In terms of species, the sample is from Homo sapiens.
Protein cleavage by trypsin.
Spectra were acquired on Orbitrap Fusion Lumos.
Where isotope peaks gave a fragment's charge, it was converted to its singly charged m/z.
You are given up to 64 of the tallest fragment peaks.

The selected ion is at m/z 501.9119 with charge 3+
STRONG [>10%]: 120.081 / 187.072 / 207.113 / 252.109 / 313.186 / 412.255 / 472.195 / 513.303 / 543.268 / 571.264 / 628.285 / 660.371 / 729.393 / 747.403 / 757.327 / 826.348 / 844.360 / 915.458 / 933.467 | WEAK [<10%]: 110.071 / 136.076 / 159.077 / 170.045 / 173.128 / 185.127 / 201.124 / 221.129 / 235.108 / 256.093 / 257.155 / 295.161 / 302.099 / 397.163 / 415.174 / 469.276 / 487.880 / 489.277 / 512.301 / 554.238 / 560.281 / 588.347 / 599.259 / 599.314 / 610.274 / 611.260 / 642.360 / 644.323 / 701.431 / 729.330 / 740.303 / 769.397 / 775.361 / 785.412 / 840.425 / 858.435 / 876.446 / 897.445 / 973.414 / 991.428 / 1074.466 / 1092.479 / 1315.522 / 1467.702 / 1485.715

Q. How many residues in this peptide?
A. Residues: 13.

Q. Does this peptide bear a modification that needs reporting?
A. Yes, it carries a heavy SILAC label on R13.

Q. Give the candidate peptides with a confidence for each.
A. HNYGVGESFTVQR(+10.01)
Confidence: confident, 99%

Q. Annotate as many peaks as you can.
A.
185.127  y(1)
313.186  y(2)
412.255  y(3)
513.303  y(4)
257.155  y(4) 2+
660.371  y(5)
747.403  y(6)
876.446  y(7)
933.467  y(8)
252.109  b(2)
415.174  b(3)
472.195  b(4)
571.264  b(5)
628.285  b(6)
757.327  b(7)
844.360  b(8)
991.428  b(9)
1092.479  b(10)
642.360  y(5)-H2O
729.393  y(6)-H2O
858.435  y(7)-H2O
915.458  y(8)-H2O
397.163  b(3)-H2O
554.238  b(5)-NH3
610.274  b(6)-H2O
611.260  b(6)-NH3
740.303  b(7)-NH3
826.348  b(8)-H2O
973.414  b(9)-H2O
1074.466  b(10)-H2O
543.268  a(5)
729.330  a(7)
159.077  int GE-CO
173.128  int TV-CO
187.072  int GE
201.124  int TV
207.113  int SF-CO
235.108  int SF
110.071  imm H
120.081  imm F
136.076  imm Y

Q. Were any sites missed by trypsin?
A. No missed cleavages.